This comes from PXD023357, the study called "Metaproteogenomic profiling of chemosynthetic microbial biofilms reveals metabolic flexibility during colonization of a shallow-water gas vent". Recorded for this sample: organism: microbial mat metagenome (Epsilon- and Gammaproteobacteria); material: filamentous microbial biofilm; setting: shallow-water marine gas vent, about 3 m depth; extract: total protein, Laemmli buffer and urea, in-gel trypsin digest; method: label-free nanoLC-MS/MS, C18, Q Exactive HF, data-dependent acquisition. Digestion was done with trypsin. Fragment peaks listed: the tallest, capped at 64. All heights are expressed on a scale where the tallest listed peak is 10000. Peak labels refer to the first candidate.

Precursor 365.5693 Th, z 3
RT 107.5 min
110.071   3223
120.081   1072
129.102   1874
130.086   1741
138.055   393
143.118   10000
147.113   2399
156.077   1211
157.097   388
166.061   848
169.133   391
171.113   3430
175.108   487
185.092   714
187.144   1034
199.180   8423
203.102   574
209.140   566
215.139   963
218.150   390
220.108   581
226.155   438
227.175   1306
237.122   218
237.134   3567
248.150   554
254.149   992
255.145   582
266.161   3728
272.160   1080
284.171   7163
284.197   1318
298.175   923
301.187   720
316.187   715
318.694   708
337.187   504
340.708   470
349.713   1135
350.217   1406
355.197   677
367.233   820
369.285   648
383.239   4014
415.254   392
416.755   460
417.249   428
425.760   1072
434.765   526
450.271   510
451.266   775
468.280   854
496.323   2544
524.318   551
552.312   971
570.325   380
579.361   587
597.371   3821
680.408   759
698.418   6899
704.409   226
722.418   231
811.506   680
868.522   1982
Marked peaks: 147.113 (y1 +K), 284.171 (y2 +H), 383.239 (y3 +V), 496.323 (y4 +I), 597.371 (y5 +T), 698.418 (y6 +T), 349.713 (y6²⁺), 811.506 (y7 +L), 868.522 (y8 +G), 434.765 (y8²⁺), 227.175 (b2 +LL), 284.197 (b3 +G), 129.102 (y1-H2O), 130.086 (y1-NH3), 266.161 (y2-H2O), 579.361 (y5-H2O), 680.408 (y6-H2O), 340.708 (y6-H2O²⁺), 425.760 (y8-H2O²⁺), 199.180 (a2), 143.118 (internal LG-CO), 171.113 (internal LG), 175.108 (internal TT-CO), 185.092 (internal TT-H2O), 187.144 (internal LT-CO), 203.102 (internal TT), 209.140 (internal VH-CO), 215.139 (internal LT), 237.134 (internal VH), 254.149 (internal GLT-H2O), 272.160 (internal GLT), 298.175 (internal LTT-H2O), 316.187 (internal LTT), 350.217 (internal IVH), 415.254 (internal TTIV), 451.266 (internal TIVH), 110.071 (imm(H))
Leading candidate: LLGLTTIVHK
Confidence in the match: 0.99
Lower-ranked matches: none close
Mods: none
Elemental formula: C51H91N13O13
Intensity explained: 84%
Backbone bonds with an ion: 8 of 9
Stretches of unproven order: none